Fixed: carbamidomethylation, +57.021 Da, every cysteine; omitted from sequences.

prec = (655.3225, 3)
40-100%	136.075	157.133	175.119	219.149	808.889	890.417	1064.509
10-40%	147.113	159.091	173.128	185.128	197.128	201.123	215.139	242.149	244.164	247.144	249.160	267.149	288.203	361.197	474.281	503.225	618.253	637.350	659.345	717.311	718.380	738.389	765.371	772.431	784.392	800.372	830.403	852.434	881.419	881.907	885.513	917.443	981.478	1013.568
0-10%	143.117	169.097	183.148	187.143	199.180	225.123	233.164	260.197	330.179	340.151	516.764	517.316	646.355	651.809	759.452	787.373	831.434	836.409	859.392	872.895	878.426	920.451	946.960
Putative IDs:
#1 ALYSNILGEENTYLWR with a sodium ion in place of a proton (+21.982 Da); the site is not settled	90%
Source protein: Solute carrier family 25 member 3 (Slc25a3, Q8VEM8) | Position in protein: 141-156 | Species: Mus musculus | Neutral mass: 1962.946 Da
Matched peaks: 175.12 y1; 361.20 y2; 474.28 y3; 637.35 y4; 738.39 y5; 852.43 y6; 981.48 y7; 651.81 y10^2; 765.37 y12^2; 808.89 y13^2; 890.42 y14^2; 946.96 y15^2; 185.13 b2; 800.37 y13-NH3^2; 881.42 y14-H2O^2; 881.91 y14-NH3^2; 330.18 b3-H2O; 157.13 a2; 136.08 imm Y; 159.09 imm W

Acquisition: The sample derives from Mus musculus. Experimental condition: material: whole brain; genotype: microglia-specific Grb2 knockout (Cx3cr1-Cre Grb2 fl/fl); health: hydrocephalus. The peptides result from digestion with trypsin. Setup: Q Exactive Plus, HCD.